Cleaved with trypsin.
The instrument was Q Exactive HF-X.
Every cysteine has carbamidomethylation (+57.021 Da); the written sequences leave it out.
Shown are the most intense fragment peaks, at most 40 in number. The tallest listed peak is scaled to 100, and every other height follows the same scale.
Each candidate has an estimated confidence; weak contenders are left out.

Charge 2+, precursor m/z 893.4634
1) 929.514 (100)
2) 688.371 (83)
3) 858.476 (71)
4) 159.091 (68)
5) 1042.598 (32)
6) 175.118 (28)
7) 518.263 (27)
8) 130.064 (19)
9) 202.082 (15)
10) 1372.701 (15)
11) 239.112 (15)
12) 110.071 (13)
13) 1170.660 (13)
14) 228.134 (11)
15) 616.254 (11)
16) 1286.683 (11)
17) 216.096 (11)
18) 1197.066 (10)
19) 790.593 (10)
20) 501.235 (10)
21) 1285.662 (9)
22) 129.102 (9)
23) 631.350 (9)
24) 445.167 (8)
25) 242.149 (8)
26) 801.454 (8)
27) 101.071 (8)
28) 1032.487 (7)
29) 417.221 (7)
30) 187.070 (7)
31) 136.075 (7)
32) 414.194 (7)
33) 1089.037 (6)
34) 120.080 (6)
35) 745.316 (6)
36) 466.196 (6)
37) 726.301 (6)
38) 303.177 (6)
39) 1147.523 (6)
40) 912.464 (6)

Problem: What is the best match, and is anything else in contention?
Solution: ADINSDQIAGIGITNQR
Probability correct: 90%

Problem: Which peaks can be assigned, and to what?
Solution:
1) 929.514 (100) y9
2) 688.371 (83) y6
3) 858.476 (71) y8
4) 159.091 (68) ?
5) 1042.598 (32) y10
6) 175.118 (28) y1
7) 518.263 (27) y4
8) 130.064 (19) ?
9) 202.082 (15) int(NS)
10) 1372.701 (15) y13
11) 239.112 (15) ?
12) 110.071 (13) ?
13) 1170.660 (13) y11
14) 228.134 (11) int(IN)
15) 616.254 (11) b6
16) 1286.683 (11) ?
17) 216.096 (11) int(TN)
18) 1197.066 (10) ?
19) 790.593 (10) ?
20) 501.235 (10) b5
21) 1285.662 (9) y12
22) 129.102 (9) ?
23) 631.350 (9) y5
24) 445.167 (8) int(NSDQ)
25) 242.149 (8) int(QI)
26) 801.454 (8) y7
27) 101.071 (8) imm. Q
28) 1032.487 (7) ?
29) 417.221 (7) y3
30) 187.070 (7) b2
31) 136.075 (7) ?
32) 414.194 (7) b4
33) 1089.037 (6) ?
34) 120.080 (6) ?
35) 745.316 (6) ?
36) 466.196 (6) ?
37) 726.301 (6) b7-H2O
38) 303.177 (6) y2
39) 1147.523 (6) ?
40) 912.464 (6) ?

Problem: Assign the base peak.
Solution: The signal at m/z 929.514 is annotated y9: the last 9 residues (AGIGITNQR), charge 1+.